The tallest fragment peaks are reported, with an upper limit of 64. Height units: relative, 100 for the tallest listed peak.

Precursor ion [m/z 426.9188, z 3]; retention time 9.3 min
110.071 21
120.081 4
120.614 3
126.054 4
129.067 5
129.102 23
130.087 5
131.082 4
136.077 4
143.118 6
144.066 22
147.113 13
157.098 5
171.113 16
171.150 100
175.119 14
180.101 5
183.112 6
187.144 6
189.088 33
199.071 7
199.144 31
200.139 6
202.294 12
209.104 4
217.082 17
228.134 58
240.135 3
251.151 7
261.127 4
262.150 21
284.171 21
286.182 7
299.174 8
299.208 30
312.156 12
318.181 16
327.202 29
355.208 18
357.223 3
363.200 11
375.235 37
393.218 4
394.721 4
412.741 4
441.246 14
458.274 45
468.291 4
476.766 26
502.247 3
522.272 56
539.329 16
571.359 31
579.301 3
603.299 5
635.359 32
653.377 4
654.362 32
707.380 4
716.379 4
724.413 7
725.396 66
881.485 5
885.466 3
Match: KVVAGVAN[Deamidated]ALAHK (fairly confident)
Modifications: deamidation on N8; Cleavages seen: 10 of 12; Observed mass: 1277.735 Da; Order not fixed by the main ion series: K1-V3
Assignments: {"immonium H": 110.071, "y1-18": 129.102, "y1-17": 130.087, "y1": 147.113, "VAG internal": 228.134, "y2": 284.171, "AGVA internal": 299.174, "y10(3+)": 318.181, "VVAG internal": 327.202, "y3": 355.208, "y7(2+)": 363.200, "y8(2+)": 412.741, "y9(2+)": 441.246, "y4": 468.291, "y10(2+)": 476.766, "y5": 539.329, "y6": 654.362, "y7": 725.396, "y9": 881.485}

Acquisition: The sample is from Homo sapiens. How were the ions fragmented? By HCD.